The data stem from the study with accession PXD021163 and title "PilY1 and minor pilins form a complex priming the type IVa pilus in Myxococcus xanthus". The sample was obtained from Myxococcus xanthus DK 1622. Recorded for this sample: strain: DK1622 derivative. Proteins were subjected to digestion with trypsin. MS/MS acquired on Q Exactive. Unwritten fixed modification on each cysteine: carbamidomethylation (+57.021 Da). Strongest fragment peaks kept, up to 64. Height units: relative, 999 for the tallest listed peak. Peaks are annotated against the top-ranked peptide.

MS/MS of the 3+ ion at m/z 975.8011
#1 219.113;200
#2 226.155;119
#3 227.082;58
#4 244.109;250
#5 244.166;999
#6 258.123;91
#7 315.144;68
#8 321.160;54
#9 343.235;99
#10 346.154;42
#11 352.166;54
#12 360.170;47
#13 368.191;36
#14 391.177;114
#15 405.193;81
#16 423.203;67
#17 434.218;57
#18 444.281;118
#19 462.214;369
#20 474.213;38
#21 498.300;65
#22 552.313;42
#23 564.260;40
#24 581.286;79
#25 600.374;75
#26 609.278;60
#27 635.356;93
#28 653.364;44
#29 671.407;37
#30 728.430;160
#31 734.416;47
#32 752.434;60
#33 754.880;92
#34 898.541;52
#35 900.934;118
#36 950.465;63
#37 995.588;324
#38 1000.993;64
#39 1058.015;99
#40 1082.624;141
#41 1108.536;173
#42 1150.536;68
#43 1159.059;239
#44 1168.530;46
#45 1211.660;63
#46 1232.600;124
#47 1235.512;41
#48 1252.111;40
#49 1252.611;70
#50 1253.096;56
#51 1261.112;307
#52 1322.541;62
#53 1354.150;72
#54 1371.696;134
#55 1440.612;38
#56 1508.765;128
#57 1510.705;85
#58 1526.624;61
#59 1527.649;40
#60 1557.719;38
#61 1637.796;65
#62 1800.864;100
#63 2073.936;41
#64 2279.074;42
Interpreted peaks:
y2: 244.166
y3: 343.235
y4: 444.281
y6: 600.374
y7: 671.407
y8: 728.430
y10: 898.541
y11: 995.588
y11 2+: 498.300
y12: 1082.624
y13: 1211.660
y14: 1371.696
y15: 1508.765
y15 2+: 754.880
y16: 1637.796
y17: 1800.864
y17 2+: 900.934
y18 2+: 950.465
y19 2+: 1000.993
y20 2+: 1058.015
y21 2+: 1108.536
y22 2+: 1159.059
y23 2+: 1232.600
y24 2+: 1261.112
y25 2+: 1354.150
b2: 219.113
b3: 405.193
b4: 462.214
b5: 609.278
y2-H2O: 226.155
y22-NH3 2+: 1150.536
y24-H2O 2+: 1252.111
a4: 434.218
a5: 581.286
int. WG: 244.109
int. AW: 258.123
int. AWG: 315.144
int. WGF: 391.177
y24-H2O 2+ isotope: 1252.611
Hits:
1. FAWGFTTNTVYEHCESPGLGAGVTVPK: 99%
Mods: only the fixed ones
Theoretical neutral mass: 2924.3803 Da
Bond coverage: 22 of 26
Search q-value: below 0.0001
From protein: Lipoprotein (MXAN_7333, Q1CVX7)
Location: 159-185
Species: Myxococcus xanthus